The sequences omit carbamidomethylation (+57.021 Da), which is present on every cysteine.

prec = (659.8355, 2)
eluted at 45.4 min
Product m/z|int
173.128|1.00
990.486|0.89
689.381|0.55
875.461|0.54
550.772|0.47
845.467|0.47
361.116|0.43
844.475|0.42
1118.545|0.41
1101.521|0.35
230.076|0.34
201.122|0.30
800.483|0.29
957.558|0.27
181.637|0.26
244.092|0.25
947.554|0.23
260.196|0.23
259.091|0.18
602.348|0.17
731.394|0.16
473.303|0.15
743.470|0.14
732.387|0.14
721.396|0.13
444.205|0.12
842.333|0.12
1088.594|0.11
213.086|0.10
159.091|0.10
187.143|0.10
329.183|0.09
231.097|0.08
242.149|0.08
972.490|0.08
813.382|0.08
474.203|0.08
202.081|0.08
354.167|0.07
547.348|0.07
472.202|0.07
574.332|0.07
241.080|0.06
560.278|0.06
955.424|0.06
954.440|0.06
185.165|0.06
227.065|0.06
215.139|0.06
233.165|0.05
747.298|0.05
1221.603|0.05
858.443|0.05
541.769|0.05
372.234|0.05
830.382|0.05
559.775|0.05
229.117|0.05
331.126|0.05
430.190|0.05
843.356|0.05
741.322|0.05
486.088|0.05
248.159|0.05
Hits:
  SLQDWSENVLK (99%)
Modified residues: none
Chemical formula: C58H91N15O20
Theoretical neutral mass: 1317.6565 Da
Mass error: -0.0 ppm
Source protein: GDP-Man:Man(3)GlcNAc(2)-PP-Dol alpha-1,2-mannosyltransferase (ALG11, P53954)
Protein positions: 361-371
Organism: Saccharomyces cerevisiae
Precursor neutral mass: 1317.656 Da
Order taken from the database: S1-L2, N8-V9, L10-K11
Matched peaks:
* 159.091 = imm W
* 173.128 = a2
* 201.122 = b2
* 242.149 = int LQ
* 244.092 = int QD
* 260.196 = y2
* 329.183 = b3
* 331.126 = int SEN
* 430.190 = int SENV
* 444.205 = b4
* 473.303 = y4
* 550.772 = y9-H2O²⁺
* 559.775 = y9²⁺
* 560.278 = y9²⁺ isotope
* 602.348 = y5
* 689.381 = y6
* 875.461 = y7
* 990.486 = y8
* 1101.521 = y9-NH3
* 1118.545 = y9
Another precursor seems to contribute: NDMILENDIIK (2+, m/z 659.34): b2 230.076, b3 361.116, b4 474.203, y6 731.394, y7 844.475, y8 957.558, y9 1088.594

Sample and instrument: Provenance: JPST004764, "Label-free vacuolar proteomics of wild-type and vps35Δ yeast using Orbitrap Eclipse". Sample: Saccharomyces cerevisiae. Proteins were cut into peptides with trypsin. The fragmentation method was HCD, and the measurements were made on Orbitrap Eclipse.